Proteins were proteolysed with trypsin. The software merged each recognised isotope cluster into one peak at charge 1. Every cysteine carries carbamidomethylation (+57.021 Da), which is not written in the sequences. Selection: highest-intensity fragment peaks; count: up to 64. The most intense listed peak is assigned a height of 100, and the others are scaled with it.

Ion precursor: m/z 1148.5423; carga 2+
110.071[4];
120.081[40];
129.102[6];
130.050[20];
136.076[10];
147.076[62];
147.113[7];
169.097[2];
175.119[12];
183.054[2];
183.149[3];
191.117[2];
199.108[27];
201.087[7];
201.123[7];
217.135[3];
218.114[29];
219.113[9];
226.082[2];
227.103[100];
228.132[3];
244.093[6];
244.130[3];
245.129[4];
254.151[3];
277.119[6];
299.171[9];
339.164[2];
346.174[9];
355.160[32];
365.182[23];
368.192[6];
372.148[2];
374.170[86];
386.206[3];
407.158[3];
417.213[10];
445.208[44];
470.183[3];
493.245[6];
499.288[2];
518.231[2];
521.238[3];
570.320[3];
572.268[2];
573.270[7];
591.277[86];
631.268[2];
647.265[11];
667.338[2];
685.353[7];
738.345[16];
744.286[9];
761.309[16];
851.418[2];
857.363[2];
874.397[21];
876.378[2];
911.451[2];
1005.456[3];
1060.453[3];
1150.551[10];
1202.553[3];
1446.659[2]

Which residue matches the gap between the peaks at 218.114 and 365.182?
Here the gap is 147.068, a match for phenylalanine (F) with its residue mass of 147.068.

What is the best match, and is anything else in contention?
LGQSLADPEQYENLFPEFAQ
Confidence: secure, 99%

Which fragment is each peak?
120.081 → Imm-F
130.050 → y1-NH3
136.076 → Imm-Y
147.076 → y1
191.117 → int FA-CO
199.108 → int PE-CO
201.087 → y2-NH3
201.123 → int SL
217.135 → int FP-CO
218.114 → y2
219.113 → int FA
226.082 → int EN-H2O
227.103 → int PE
228.132 → int NL
244.093 → int EN
245.129 → int FP
277.119 → int EF
299.171 → b3
355.160 → int PEQ
365.182 → y3
368.192 → b4-H2O
374.170 → int FPE
386.206 → b4
407.158 → int YEN
445.208 → int PEFA
499.288 → b5
521.238 → int FPEF
570.320 → b6
573.270 → y5-H2O
591.277 → y5
647.265 → int PEQYE
667.338 → b7-H2O
685.353 → b7
738.345 → y6
761.309 → int PEQYEN
911.451 → b9